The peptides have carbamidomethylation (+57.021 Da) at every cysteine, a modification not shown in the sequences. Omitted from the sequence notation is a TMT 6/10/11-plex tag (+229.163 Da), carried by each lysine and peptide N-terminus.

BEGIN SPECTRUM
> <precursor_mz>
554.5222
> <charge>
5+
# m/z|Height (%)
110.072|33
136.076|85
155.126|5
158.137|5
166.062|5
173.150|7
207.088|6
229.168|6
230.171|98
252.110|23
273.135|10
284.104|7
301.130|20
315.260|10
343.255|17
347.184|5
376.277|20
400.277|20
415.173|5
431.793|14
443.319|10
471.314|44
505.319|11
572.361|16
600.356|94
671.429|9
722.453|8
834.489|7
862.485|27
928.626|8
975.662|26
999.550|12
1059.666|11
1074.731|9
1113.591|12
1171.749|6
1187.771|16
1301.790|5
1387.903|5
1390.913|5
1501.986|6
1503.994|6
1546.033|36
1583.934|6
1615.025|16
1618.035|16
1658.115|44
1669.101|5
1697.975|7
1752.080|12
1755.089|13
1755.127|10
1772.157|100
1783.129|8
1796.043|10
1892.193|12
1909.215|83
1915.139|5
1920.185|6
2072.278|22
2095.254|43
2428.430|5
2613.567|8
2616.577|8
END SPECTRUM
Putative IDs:
- IDKLMIEMDGTENKSK, fairly confident, 90%
Mods: only the fixed ones; Monoisotopic mass: 2767.5635 Da; Error: +4.0 ppm; Matched intensity: 14%; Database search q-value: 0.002; Residues whose order the peaks leave open: D2-L4, I6-E7, M8-S15
Ion assignments:
cleaved tag	230.171
a1+	315.260
b1+	343.255
y1+	376.277
b4+	928.626
b5+	1059.666
b7+	1301.790

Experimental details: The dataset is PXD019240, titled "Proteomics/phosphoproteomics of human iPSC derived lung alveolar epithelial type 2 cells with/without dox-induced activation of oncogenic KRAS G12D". The sample material stems from Homo sapiens. Experimental condition: strain: iPSC line with NKX2-1 GFP and SFTPC tdTomato reporters; material: iPSC-derived alveolar epithelial type 2 cells; genotype: doxycycline-inducible KRAS G12D in AAVS1; extract: whole proteome; tmt mix: doxycycline vs vehicle. Digestion enzyme: trypsin. Spectra were acquired on Q Exactive HF-X. Processing: isotope clusters collapsed and converted to charge 1; other peaks left as measured.